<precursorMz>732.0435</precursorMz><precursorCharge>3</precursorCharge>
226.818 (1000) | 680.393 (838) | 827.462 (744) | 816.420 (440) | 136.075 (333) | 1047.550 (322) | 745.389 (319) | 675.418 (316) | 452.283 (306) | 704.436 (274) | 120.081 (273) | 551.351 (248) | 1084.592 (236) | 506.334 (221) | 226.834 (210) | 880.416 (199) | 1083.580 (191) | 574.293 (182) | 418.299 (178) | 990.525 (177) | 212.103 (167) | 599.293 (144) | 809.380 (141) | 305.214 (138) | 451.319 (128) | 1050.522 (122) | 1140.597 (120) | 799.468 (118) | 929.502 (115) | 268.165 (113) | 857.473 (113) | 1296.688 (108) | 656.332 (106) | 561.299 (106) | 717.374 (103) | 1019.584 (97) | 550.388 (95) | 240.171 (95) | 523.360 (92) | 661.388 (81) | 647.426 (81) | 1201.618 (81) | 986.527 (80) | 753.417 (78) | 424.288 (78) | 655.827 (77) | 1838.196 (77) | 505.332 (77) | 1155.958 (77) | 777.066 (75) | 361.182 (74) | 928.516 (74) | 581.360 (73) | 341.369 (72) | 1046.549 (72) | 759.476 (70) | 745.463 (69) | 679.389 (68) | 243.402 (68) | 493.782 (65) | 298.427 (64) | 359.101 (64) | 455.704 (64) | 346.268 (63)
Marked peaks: imm F 120.08; imm Y 136.08; internal GPG 212.10; internal PGL 268.17; cleaved tag 305.21; y3 361.18; a1 424.29; b1 452.28; a2 523.36; b2 551.35; y5 561.30; y11++ 574.29; b3 680.39; a4 799.47; y7 809.38; y8-CH4SO 816.42; b4 827.46; y8 880.42; y9-CH4SO 929.50; y10-CH4SO 986.53; b5 990.53; b6 1047.55; y10 1050.52; y11-CH4SO 1083.58; y11-CH4SO iso1 1084.59; y12-CH4SO 1140.60; b8 1201.62; b9-H2O 1296.69
Call: (tmtpro)-FVEFYGPGLATM(ox)SLADR [secure]
PTMs: a TMTpro tag on the N-terminus and oxidation on M12 | Error: -0.6 ppm | Matched intensity: 56% | From protein: Aconitate hydratase (acnA, Q6MIH9) | Residues: 283-299 | Residues the ladder does not order: T11-M12, S13-L14, A15-R17

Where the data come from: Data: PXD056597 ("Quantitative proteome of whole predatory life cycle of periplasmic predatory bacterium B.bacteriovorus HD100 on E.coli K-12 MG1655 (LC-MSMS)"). The sample analysed here came from Bdellovibrio bacteriovorus HD100. The sample: strain: HD100 and K-12 MG1655; material: cell pellet; genotype: wild type; medium: Ca/HEPES buffer. Proteolysis was carried out with trypsin. Spectrometer: Orbitrap Fusion Lumos.